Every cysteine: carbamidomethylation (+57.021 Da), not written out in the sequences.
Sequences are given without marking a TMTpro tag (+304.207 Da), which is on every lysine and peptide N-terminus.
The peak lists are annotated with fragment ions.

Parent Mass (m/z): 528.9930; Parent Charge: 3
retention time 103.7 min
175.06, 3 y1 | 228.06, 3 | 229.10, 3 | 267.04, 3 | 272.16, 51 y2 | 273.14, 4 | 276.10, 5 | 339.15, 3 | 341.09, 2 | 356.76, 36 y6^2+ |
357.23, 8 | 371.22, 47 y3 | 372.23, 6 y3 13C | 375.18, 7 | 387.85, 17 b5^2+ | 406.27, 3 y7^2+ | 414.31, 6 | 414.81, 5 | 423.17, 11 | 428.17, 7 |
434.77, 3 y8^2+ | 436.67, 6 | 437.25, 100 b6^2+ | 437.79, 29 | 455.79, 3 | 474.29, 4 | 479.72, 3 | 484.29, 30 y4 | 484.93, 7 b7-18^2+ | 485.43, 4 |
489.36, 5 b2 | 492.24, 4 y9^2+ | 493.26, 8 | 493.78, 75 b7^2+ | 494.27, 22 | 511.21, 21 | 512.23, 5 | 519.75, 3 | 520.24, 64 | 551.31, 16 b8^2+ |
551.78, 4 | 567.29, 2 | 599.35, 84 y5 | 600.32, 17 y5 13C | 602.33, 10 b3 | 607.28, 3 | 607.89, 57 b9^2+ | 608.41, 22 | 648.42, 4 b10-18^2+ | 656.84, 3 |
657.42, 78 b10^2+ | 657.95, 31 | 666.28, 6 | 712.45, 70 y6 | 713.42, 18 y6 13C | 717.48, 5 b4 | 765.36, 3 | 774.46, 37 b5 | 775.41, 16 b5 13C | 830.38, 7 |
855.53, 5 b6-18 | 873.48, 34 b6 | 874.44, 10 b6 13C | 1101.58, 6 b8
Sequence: ALLDGVIDLVPR [firm, 99%]
Formula: C66[13C]7H126N16[15N]2O20
Precursor mass error: +0.0 ppm
Bonds covered: 10 of 11
Protein's organism: Streptomyces formicae
Observed mass: 1583.957 Da
Order taken from the database: A1-L2

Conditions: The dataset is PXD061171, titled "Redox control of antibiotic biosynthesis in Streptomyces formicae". The sample is from Streptomyces formicae. Sample conditions: material: whole-cell biomass; medium: SFM agar; time: 5 days growth. Proteins were cut into peptides with trypsin. The instrument was Orbitrap Eclipse, and the fragmentation method was CID. Fragments were measured at unit resolution, so match them within 0.5 m/z.